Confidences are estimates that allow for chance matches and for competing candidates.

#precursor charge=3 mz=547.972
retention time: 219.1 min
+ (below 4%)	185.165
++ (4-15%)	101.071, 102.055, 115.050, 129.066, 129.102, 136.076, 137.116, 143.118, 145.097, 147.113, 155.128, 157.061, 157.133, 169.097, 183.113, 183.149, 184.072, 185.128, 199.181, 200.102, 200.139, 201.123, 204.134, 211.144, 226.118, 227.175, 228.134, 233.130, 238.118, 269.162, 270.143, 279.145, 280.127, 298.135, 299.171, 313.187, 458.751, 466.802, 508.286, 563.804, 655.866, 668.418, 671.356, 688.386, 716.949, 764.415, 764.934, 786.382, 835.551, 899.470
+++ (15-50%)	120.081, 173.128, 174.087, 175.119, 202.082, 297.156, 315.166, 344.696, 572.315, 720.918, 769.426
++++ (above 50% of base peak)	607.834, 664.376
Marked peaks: 175.119 -> y1, 688.386 -> y6, 344.696 -> y6^2, 458.751 -> y8^2, 508.286 -> y9^2, 572.315 -> y10^2, 607.834 -> y11^2, 664.376 -> y12^2, 720.918 -> y13^2, 202.082 -> b2, 315.166 -> b3, 671.356 -> y6-17, 786.382 -> y7-17, 899.470 -> y8-17, 563.804 -> y10-17^2, 655.866 -> y12-17^2, 184.072 -> b2-18, 297.156 -> b3-18, 174.087 -> a2, 157.133 -> internal LA-28, 173.128 -> internal SI-28, 183.113 -> internal SI-18, 185.128 -> internal LA, 199.181 -> internal IL-28, 200.102 -> internal AQ, 200.139 -> internal QV-28, 201.123 -> internal SI, 227.175 -> internal IL, 228.134 -> internal QV, 299.171 -> internal AQV, 313.187 -> internal LAQ, 101.071 -> immonium Q
Putative peptide: NSILAQVLDQSARAR
Reliability: almost certain, 99%
PTMs: none; Monoisotopic mass: 1640.8958 Da; Intensity explained: 72%; Protein's organism: Homo sapiens

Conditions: Source organism: Homo sapiens. Sample conditions: material: formalin-fixed paraffin-embedded tumor tissue; clinical group: diffuse large B-cell lymphoma; mixed: patient tumor and super-SILAC cell line standard; extract: tryptic peptides, strong anion exchange fractionation. Proteins were proteolysed with trypsin. Frag. method: HCD.